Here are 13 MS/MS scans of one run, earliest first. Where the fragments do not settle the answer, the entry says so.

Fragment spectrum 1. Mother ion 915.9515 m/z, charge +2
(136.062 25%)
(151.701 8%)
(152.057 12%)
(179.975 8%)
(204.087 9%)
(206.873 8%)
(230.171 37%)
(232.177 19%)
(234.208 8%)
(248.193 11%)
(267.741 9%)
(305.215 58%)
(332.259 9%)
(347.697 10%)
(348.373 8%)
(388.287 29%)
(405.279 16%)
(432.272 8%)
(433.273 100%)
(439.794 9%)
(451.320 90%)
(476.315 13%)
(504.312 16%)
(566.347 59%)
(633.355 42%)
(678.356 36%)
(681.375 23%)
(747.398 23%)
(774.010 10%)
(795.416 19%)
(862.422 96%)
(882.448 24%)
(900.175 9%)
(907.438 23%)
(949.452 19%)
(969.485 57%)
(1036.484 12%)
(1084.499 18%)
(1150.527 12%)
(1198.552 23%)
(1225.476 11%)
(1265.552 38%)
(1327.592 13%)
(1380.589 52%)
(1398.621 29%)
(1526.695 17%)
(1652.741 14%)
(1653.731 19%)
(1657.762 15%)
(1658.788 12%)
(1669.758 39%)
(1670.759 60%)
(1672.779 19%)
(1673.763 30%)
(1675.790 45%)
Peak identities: 305.215 = whole tag, 405.279 = a1, 433.273 = b1, 451.320 = y1, 476.315 = a2, 504.312 = b2, 566.347 = y2, 633.355 = b3, 681.375 = y3, 747.398 = b4, 795.416 = y4, 862.422 = b5, 882.448 = y5, 907.438 = precursor-17(2+), 949.452 = b6, 969.485 = y6, 1036.484 = b7, 1084.499 = y7, 1150.527 = b8, 1198.552 = y8, 1265.552 = b9, 1327.592 = y9, 1380.589 = b10, 1398.621 = y10
Sequences that fit: {"[+304.2071]-QAENDSSNDDK[+304.2071]": "99%"}
Mods: a TMTpro tag on the N-terminus and a TMTpro tag on K11; Bonds covered: 10 of 10; Residues the ladder does not order: none

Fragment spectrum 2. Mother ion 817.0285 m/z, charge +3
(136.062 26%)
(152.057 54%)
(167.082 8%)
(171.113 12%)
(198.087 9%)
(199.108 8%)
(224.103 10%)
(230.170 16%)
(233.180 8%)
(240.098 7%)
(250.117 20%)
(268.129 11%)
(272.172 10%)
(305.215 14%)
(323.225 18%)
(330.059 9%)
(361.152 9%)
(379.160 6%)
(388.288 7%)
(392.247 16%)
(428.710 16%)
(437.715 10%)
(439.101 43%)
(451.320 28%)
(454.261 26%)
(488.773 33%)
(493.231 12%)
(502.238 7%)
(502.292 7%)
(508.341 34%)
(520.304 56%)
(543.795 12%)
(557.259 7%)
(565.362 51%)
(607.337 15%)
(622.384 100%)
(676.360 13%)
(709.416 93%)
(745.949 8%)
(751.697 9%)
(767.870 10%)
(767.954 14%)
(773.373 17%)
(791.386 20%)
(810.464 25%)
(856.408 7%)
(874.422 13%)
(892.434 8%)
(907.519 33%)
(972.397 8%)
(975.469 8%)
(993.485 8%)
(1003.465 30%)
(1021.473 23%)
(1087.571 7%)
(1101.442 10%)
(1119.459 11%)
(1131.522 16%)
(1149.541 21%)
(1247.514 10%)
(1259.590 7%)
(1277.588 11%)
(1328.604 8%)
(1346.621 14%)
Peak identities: 171.113 = internal-PT-28, 199.108 = internal-PT, 305.215 = whole tag, 392.247 = b1, 451.320 = y1, 454.261 = y7(2+), 488.773 = y8-98(2+), 502.292 = b2-18, 508.341 = y2, 520.304 = b2, 565.362 = y3, 607.337 = b3, 622.384 = y4, 676.360 = b4-98, 709.416 = y5, 791.386 = b5-98, 810.464 = y6, 892.434 = b6-98, 907.519 = y7, 972.397 = b6-18, 1021.473 = b7-98, 1101.442 = b7-18, 1119.459 = b7, 1149.541 = b8-98, 1247.514 = b8, 1277.588 = b9-98
Sequences that fit: {"[+304.2071]-SQSS[+79.9663]DTEQQS[+79.9663]PTSGGGK[+304.2071]": "95%"}
Mods: a TMTpro tag on the N-terminus, phosphorylation on S4, phosphorylation on S10 and a TMTpro tag on K17; Bonds covered: 12 of 16; Residues the ladder does not order: S4-E7, Q9-S10

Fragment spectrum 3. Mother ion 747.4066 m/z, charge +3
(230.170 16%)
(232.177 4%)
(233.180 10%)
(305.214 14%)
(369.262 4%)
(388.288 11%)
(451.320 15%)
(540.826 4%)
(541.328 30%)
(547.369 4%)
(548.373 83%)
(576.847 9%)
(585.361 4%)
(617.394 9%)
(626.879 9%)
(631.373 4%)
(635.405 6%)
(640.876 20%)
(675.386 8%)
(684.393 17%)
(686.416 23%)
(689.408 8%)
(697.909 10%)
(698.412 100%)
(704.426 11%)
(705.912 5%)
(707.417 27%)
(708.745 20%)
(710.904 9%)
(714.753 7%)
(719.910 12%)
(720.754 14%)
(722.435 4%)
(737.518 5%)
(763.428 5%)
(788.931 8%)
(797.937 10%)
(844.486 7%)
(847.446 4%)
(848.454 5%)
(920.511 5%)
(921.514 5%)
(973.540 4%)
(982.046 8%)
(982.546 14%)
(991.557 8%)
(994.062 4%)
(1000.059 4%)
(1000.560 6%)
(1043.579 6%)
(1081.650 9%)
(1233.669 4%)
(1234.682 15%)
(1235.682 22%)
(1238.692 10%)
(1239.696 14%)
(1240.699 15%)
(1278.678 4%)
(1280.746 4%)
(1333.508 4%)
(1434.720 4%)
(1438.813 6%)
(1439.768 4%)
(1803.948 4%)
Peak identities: 305.214 = whole tag, 369.262 = b1(2+), 451.320 = y1, 541.328 = b4(2+), 548.373 = y2, 576.847 = b5(2+), 617.394 = y3-98, 640.876 = b6(2+), 675.386 = b7-18(2+), 684.393 = b7(2+), 704.426 = y4-98, 710.904 = b8-18(2+), 714.753 = precursor-98(3+), 719.910 = b8(2+), 737.518 = b1, 763.428 = b9(2+), 797.937 = b10-98(2+), 1081.650 = b4, 1280.746 = b6, 1438.813 = b8
Sequences that fit: {"[+304.2071]-K[+304.2071]QTDAQSASS[+79.9663]PK[+304.2071]": "70%", "[+304.2071]-K[+304.2071]QTDAQSAS[+79.9663]SPK[+304.2071]": "20%", "[+304.2071]-K[+304.2071]QTDAQS[+79.9663]ASSPK[+304.2071]": "10%"}
These differ only in where the modification sits.

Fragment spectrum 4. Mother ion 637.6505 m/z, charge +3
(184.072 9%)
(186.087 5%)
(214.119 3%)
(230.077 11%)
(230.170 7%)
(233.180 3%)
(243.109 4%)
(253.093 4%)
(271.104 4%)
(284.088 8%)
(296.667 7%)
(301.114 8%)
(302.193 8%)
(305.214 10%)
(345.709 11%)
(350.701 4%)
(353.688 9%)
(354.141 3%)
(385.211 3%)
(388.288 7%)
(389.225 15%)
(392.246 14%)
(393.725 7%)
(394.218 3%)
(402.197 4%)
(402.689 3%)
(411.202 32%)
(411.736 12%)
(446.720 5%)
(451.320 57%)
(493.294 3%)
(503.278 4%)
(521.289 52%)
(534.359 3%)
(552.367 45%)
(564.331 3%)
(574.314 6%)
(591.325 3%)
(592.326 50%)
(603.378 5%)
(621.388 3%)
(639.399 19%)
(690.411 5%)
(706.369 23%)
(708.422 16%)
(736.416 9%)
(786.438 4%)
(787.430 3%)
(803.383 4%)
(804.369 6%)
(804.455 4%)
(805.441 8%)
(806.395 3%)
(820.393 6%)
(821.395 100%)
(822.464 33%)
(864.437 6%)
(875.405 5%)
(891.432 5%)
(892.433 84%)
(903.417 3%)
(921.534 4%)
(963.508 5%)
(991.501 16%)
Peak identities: 186.087 = internal-AN, 214.119 = internal-VN, 230.077 = internal-ND, 301.114 = internal-AND, 305.214 = whole tag, 392.246 = b1, 411.736 = y5-98(2+), 451.320 = y1, 493.294 = a2, 503.278 = b2-18, 521.289 = b2, 534.359 = y2-18, 552.367 = y2, 564.331 = a3, 574.314 = b3-18, 592.326 = b3, 621.388 = y3-18, 639.399 = y3, 706.369 = b4, 708.422 = y4-98, 803.383 = b5-18, 804.369 = b5-17, 806.395 = y4, 821.395 = b5, 822.464 = y5-98, 864.437 = a6, 875.405 = b6-17, 892.433 = b6, 903.417 = y5-17, 921.534 = y6-98, 963.508 = a7, 991.501 = b7
Sequences that fit: {"[+304.2071]-SEANDAVNS[+79.9663]STK[+304.2071]": "98%"}
Mods: a TMTpro tag on the N-terminus, phosphorylation on S9 and a TMTpro tag on K12; Bonds covered: 11 of 11; Residues the ladder does not order: none

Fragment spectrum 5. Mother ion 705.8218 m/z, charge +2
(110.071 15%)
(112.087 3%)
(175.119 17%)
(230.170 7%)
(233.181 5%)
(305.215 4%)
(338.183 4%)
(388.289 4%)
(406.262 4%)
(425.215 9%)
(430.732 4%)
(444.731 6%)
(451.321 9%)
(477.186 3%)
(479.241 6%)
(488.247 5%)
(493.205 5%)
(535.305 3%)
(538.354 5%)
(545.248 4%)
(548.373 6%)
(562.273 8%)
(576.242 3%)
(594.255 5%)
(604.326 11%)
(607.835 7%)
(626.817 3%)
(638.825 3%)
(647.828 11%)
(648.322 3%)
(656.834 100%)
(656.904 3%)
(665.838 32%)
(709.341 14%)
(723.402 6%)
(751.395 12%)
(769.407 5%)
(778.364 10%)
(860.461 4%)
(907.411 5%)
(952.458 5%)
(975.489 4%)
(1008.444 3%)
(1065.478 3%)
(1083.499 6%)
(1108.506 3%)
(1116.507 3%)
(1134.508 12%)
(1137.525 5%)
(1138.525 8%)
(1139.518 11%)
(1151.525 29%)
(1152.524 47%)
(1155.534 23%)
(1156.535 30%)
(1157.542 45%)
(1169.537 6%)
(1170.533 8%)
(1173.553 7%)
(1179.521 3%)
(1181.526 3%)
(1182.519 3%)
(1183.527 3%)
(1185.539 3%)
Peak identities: 110.071 = immonium H, 112.087 = immonium R-17, 175.119 = y1, 305.215 = whole tag, 338.183 = y2, 406.262 = b1, 425.215 = y3, 444.731 = b5-98(2+), 488.247 = b6-98(2+), 535.305 = b2, 545.248 = y4-17, 562.273 = y4, 604.326 = b3-98, 656.834 = precursor-98(2+), 709.341 = y5, 751.395 = b4-98, 778.364 = y6-98, 907.411 = y7-98, 975.489 = b6-98
Sequences that fit: {"[+304.2071]-TES[+79.9663]FHSYR": "99%"}
Mods: a TMTpro tag on the N-terminus and phosphorylation on S3; Bonds covered: 7 of 7; Residues the ladder does not order: none

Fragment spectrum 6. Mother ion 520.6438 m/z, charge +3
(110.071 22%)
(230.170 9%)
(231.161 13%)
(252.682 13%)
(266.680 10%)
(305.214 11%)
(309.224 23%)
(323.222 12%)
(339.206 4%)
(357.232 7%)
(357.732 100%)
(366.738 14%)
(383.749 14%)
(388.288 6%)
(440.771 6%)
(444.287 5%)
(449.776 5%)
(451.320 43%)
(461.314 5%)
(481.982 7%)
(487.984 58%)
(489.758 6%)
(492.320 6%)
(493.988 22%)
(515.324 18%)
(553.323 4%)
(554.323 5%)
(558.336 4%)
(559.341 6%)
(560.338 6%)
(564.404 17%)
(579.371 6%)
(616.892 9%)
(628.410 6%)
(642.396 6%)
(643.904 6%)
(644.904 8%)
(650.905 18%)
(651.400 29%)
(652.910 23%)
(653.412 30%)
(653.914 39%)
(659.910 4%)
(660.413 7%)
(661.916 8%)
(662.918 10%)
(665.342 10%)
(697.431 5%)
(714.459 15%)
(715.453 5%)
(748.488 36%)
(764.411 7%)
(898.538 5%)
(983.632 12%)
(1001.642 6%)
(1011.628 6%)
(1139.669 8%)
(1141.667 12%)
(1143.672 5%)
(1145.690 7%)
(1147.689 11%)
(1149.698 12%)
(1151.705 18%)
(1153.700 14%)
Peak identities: 231.161 = b1(2+), 266.680 = b2(2+), 305.214 = whole tag, 323.222 = b3(2+), 357.732 = b4-98(2+), 449.776 = b6-98(2+), 451.320 = y1, 461.314 = b1, 487.984 = precursor-98(3+), 489.758 = b6-18(2+), 515.324 = b2-17, 564.404 = y2, 628.410 = b3-17, 714.459 = b4-98, 748.488 = y4, 898.538 = b6-98, 1011.628 = b7-98
Sequences that fit: {"[+304.2071]-RAIS[+79.9663]PSIK[+304.2071]": "99%"}
Mods: a TMTpro tag on the N-terminus, phosphorylation on S4 and a TMTpro tag on K8; Bonds covered: 6 of 7; Residues the ladder does not order: P5-S6

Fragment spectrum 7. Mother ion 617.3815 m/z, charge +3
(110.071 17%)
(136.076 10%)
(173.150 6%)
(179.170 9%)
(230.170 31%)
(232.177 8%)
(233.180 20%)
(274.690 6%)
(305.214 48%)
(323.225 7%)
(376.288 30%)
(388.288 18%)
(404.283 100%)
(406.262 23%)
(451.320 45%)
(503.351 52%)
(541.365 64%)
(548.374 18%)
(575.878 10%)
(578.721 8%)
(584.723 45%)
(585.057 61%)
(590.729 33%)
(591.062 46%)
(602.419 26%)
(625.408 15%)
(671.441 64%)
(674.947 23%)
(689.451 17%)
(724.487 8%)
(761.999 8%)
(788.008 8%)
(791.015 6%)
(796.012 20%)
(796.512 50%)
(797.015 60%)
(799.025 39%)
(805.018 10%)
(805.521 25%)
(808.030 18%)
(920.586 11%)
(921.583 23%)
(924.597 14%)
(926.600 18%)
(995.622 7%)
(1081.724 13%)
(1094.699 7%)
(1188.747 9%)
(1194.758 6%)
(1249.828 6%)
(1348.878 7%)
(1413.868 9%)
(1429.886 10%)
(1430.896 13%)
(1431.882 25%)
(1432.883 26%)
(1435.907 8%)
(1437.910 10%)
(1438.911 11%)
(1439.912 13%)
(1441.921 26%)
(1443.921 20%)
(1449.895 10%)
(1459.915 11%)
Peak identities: 305.214 = whole tag, 376.288 = a1, 404.283 = b1, 451.320 = y1, 503.351 = b2, 541.365 = y4(2+), 575.878 = y5-98(2+), 584.723 = precursor-98(3+), 585.057 = precursor-98(3+)+i, 602.419 = b3, 625.408 = y6-98(2+), 671.441 = b4-98, 674.947 = y7-98(2+), 1081.724 = y4, 1348.878 = y7-98
Sequences that fit: {"[+304.2071]-VVVS[+79.9663]PTK[+304.2071]K[+304.2071]": "99%"}
Mods: a TMTpro tag on the N-terminus, phosphorylation on S4, a TMTpro tag on K7 and a TMTpro tag on K8; Bonds covered: 5 of 7; Residues the ladder does not order: P5-K7

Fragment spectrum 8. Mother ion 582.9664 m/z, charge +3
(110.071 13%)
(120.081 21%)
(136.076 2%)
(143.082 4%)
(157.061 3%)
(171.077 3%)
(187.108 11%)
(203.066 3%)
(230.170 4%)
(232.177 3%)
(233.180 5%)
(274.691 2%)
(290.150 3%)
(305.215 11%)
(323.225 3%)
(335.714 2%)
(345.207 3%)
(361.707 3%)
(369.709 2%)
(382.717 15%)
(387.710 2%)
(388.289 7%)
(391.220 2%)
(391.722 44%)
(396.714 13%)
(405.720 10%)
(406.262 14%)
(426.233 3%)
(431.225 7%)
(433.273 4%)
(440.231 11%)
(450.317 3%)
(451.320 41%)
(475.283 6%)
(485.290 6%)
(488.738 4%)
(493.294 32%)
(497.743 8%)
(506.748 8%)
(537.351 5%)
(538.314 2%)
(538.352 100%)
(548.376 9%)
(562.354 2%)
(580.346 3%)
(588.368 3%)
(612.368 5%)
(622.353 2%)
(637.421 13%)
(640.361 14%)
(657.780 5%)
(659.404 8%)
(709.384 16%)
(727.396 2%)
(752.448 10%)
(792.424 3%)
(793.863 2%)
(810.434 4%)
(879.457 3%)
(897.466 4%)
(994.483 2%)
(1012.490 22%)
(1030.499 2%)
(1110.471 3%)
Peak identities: 120.081 = immonium F, 187.108 = internal-VS, 203.066 = internal-SD, 305.215 = whole tag, 406.262 = b1, 451.320 = y1, 475.283 = b2-18, 493.294 = b2, 538.352 = y2, 612.368 = a3, 622.353 = b3-18, 637.421 = y3, 640.361 = b3, 709.384 = b4-18, 727.396 = b4, 752.448 = y4, 810.434 = b5-98, 897.466 = b6-98, 1012.490 = b7-98, 1110.471 = b7
Sequences that fit: {"[+304.2071]-TSFST[+79.9663]SDVSK[+304.2071]": "60%", "[+304.2071]-TSFS[+79.9663]TSDVSK[+304.2071]": "25%", "[+304.2071]-TSFSTS[+79.9663]DVSK[+304.2071]": "10%"}
These differ only in where the modification sits.

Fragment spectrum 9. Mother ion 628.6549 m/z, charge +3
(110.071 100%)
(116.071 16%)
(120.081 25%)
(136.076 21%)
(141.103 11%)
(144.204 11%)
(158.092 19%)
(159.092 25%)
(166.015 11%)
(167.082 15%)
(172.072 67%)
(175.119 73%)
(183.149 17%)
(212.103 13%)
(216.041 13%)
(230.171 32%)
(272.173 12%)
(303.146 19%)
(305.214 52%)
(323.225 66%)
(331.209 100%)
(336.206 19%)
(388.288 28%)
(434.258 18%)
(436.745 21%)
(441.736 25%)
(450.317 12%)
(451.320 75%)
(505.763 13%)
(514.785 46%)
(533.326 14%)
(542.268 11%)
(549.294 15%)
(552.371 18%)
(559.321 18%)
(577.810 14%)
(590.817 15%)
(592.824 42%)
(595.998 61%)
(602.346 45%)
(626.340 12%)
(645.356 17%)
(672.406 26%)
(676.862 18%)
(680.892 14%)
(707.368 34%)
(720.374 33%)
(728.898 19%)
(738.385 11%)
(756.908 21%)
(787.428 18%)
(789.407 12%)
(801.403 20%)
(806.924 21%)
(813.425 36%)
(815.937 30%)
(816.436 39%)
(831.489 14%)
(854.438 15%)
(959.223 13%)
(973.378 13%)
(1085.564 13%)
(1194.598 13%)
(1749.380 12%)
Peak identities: 158.092 = y1-17, 175.119 = y1, 305.214 = whole tag, 331.209 = y3, 434.258 = b1, 533.326 = b2, 559.321 = y5, 592.824 = y11(2+), 595.998 = precursor-98(3+), 602.346 = b3-98, 672.406 = y6, 676.862 = y13-98(2+), 756.908 = b12-98(2+), 787.428 = y7
Sequences that fit: {"[+304.2071]-EVS[+79.9663]PGSRDILDGVR": "99%"}
Mods: a TMTpro tag on the N-terminus and phosphorylation on S3; Bonds covered: 8 of 13; Residues the ladder does not order: P4-R7, L10-D11, G12-V13

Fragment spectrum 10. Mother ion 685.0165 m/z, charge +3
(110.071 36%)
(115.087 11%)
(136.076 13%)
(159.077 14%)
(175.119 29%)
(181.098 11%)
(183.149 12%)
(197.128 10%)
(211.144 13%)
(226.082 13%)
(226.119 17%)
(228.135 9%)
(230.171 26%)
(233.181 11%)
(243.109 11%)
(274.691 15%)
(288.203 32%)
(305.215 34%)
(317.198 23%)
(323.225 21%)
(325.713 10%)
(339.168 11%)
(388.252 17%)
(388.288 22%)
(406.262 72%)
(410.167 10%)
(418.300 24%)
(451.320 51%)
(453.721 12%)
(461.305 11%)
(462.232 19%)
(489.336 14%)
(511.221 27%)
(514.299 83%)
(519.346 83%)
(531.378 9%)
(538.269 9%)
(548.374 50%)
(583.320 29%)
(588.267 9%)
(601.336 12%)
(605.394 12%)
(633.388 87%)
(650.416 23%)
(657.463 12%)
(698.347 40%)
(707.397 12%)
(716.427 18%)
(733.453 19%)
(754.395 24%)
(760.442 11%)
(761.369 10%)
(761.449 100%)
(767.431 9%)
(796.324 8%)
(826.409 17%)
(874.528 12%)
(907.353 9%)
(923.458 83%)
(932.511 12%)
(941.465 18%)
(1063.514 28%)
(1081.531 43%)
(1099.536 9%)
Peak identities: 159.077 = internal-GT, 175.119 = y1, 226.119 = internal-PQ, 228.135 = internal-LN, 243.109 = internal-NQ, 288.203 = y2, 305.215 = whole tag, 406.262 = b1, 462.232 = y8-98(2+), 511.221 = y8(2+), 514.299 = y4, 519.346 = b2, 583.320 = y5-98, 605.394 = a3, 633.388 = b3, 698.347 = y6-98, 733.453 = a4, 761.449 = b4, 796.324 = y6, 826.409 = y7-98, 874.528 = b5, 907.353 = y7-17, 923.458 = y8-98, 1081.531 = y10-98
Sequences that fit: {"[+304.2071]-TLNQLGTPQDS[+79.9663]PELR": "99%"}
Mods: a TMTpro tag on the N-terminus and phosphorylation on S11; Bonds covered: 10 of 14; Residues the ladder does not order: G6-T7, P8-Q9, D10-S11, P12-E13

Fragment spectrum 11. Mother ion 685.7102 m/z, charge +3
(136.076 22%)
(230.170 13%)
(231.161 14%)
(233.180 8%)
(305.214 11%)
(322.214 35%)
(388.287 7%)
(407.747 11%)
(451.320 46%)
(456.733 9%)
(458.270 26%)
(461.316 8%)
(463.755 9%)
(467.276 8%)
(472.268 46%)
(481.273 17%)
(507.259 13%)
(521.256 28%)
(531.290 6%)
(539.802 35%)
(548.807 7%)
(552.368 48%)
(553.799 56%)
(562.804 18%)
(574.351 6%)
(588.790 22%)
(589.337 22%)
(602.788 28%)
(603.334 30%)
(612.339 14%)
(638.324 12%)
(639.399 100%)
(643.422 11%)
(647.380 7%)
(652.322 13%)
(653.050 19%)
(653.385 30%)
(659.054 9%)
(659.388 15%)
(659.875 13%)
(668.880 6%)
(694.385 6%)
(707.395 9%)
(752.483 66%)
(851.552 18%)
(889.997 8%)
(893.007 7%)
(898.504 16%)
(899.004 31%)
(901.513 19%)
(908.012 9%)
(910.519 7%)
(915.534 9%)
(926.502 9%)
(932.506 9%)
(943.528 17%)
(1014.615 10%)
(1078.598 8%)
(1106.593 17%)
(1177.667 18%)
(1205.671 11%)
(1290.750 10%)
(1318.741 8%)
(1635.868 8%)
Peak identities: 136.076 = immonium Y, 231.161 = b1(2+), 305.214 = whole tag, 322.214 = b3-98(2+), 407.747 = b5-98(2+), 451.320 = y1, 456.733 = b5(2+), 461.316 = b1, 472.268 = b6-98(2+), 521.256 = b6(2+), 552.368 = y2, 553.799 = b7-98(2+), 602.788 = b7(2+), 603.334 = b8-98(2+), 639.399 = y3, 643.422 = b3-98, 652.322 = b8(2+), 653.050 = precursor-98(3+), 653.385 = precursor-98(3+)+i, 659.875 = b9-98(2+), 752.483 = y4, 851.552 = y5, 943.528 = b6-98, 1014.615 = y6, 1106.593 = b7-98, 1318.741 = b9-98
Sequences that fit: {"[+304.2071]-RLS[+79.9663]GNEYVLSTK[+304.2071]": "99%"}
Mods: a TMTpro tag on the N-terminus, phosphorylation on S3 and a TMTpro tag on K12; Bonds covered: 8 of 11; Residues the ladder does not order: L2-N5

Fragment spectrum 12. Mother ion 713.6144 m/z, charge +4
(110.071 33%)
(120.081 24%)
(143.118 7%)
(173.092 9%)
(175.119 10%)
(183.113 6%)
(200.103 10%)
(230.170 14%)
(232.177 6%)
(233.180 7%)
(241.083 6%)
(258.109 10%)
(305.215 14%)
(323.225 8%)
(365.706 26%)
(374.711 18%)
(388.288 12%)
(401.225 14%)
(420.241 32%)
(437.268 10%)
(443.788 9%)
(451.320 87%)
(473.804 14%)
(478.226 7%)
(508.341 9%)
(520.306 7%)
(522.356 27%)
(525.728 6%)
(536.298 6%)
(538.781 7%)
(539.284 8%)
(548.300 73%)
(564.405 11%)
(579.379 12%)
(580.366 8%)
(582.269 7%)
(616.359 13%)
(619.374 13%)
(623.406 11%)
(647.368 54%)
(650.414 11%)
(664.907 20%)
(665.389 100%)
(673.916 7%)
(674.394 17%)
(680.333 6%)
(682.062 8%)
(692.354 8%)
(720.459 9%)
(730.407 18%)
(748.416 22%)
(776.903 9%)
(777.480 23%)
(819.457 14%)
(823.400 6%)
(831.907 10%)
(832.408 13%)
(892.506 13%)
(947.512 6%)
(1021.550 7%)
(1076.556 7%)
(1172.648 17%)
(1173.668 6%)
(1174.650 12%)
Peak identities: 110.071 = immonium H, 120.081 = immonium F, 173.092 = internal-TA, 200.103 = internal-AQ, 258.109 = internal-QE, 305.215 = whole tag, 420.241 = b1, 451.320 = y1, 520.306 = a2, 522.356 = y2, 548.300 = b2, 619.374 = a3, 623.406 = y3, 647.368 = b3, 720.459 = y4, 730.407 = b4-18, 748.416 = b4, 777.480 = y5, 819.457 = b5, 823.400 = y12-17(2+), 831.907 = y12(2+), 832.408 = y12(2+)+i, 892.506 = y6, 947.512 = b6, 1021.550 = y7, 1076.556 = b7
Sequences that fit: {"[+304.2071]-DQVTAQEIFQDNHEDGPTAK[+304.2071]": "99%"}
Mods: a TMTpro tag on the N-terminus and a TMTpro tag on K20; Bonds covered: 15 of 19; Residues the ladder does not order: F9-H13

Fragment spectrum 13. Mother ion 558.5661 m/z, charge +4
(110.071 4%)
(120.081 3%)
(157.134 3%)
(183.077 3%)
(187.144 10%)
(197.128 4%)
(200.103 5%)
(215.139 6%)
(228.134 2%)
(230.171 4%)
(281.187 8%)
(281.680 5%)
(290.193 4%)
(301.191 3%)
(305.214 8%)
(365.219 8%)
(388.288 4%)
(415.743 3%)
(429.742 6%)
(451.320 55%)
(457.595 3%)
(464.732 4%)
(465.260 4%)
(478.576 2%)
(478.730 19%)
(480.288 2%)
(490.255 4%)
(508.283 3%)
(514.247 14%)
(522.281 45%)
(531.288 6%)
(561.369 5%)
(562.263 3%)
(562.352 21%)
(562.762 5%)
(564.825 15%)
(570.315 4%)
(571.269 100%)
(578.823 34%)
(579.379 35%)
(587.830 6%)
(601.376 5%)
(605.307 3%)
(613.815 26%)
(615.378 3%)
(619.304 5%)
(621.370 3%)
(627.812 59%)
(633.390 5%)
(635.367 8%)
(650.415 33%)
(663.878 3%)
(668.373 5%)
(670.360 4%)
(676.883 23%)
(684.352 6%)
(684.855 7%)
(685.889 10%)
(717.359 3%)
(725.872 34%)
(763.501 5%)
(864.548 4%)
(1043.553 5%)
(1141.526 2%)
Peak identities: 187.144 = internal-LT-28, 197.128 = internal-LT-18, 200.103 = internal-AQ, 215.139 = internal-LT, 228.134 = internal-NL, 281.680 = y2-17(2+), 290.193 = y2(2+), 301.191 = b3-98(2+), 305.214 = whole tag, 365.219 = b4-98(2+), 429.742 = b5-98(2+), 451.320 = y1, 465.260 = b6-98(2+), 478.730 = b5(2+), 514.247 = b6(2+), 522.281 = b7-98(2+), 561.369 = y2-18, 562.263 = b7-18(2+), 562.352 = y2-17, 562.762 = b7-17(2+), 571.269 = b7(2+), 578.823 = b8-98(2+), 579.379 = y2, 601.376 = b3-98, 619.304 = b8-17(2+), 627.812 = b8(2+), 633.390 = y3-17, 635.367 = b9-98(2+), 650.415 = y3, 684.352 = b9(2+), 684.855 = b9(2+)+i, 685.889 = b10-98(2+), 725.872 = b10-18(2+), 763.501 = y4, 864.548 = y5, 1043.553 = b7-98, 1141.526 = b7
Sequences that fit: {"[+304.2071]-RAS[+79.9663]QEANLLTLAQK[+304.2071]": "99%"}
Mods: a TMTpro tag on the N-terminus, phosphorylation on S3 and a TMTpro tag on K14; Bonds covered: 9 of 13; Residues the ladder does not order: R1-E5

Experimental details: Species sampled: Homo sapiens. Sample details: strain: HEC-50B; material: cells; time: 12 days culture; extract: phosphopeptides (Fe-NTA enrichment); mixed conditions: wild type and MAPK14 knockout, 2D monolayer and 3D spheroid; fraction: 1. Digest: trypsin. Note that the data were acquired on Orbitrap Exploris 480 with HCD fragmentation.